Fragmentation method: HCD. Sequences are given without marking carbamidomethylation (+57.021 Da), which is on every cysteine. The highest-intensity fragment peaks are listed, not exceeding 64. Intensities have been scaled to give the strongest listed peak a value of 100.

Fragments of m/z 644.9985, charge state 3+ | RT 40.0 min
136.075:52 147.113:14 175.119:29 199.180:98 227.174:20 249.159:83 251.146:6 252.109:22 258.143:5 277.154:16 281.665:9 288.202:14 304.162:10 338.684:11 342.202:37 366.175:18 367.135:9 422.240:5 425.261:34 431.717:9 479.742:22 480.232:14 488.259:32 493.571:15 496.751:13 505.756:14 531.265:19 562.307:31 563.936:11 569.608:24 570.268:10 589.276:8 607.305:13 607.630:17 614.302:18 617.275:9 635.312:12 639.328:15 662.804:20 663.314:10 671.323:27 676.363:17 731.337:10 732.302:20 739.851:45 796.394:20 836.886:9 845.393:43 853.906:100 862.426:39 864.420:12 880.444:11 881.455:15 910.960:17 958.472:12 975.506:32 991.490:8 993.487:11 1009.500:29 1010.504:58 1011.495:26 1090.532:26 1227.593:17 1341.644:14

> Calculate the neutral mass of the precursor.
The value is 1931.974 Da, the product of (m/z − 1.00728) and 3.

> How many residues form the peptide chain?
Residue count: 16.

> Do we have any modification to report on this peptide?
No.

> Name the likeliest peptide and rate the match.
LIDLHNHDLGENHHLR
ID confidence: 0.99

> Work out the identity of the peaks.
y_1 +R at 175.119 | y_2 +L at 288.202 | y_3 +H at 425.261 | y_4^2 +H at 281.665 | y_5 +N at 676.363 | y_5^2 at 338.684 | y_7 +GE at 862.426 | y_7^2 at 431.717 | y_8 +L at 975.506 | y_8^2 at 488.259 | y_9 +D at 1090.532 | y_10 +H at 1227.593 | y_10^2 at 614.302 | y_11 +N at 1341.644 | y_11^2 at 671.323 | y_12^2 +H at 739.851 | y_13^2 +L at 796.394 | y_13^3 at 531.265 | y_14^2 +D at 853.906 | y_14^3 at 569.608 | y_15^3 +I at 607.305 | b_2 +LI at 227.174 | b_3 +D at 342.202 | b_8 at 958.472 | b_8^2 at 479.742 | y_7-NH3 at 845.393 | y_11-NH3^2 at 662.804 | y_12-NH3^2 at 731.337 | a_2 at 199.180 | int(HN) at 252.109 | int(DLH) at 366.175 | int(NHD) at 367.135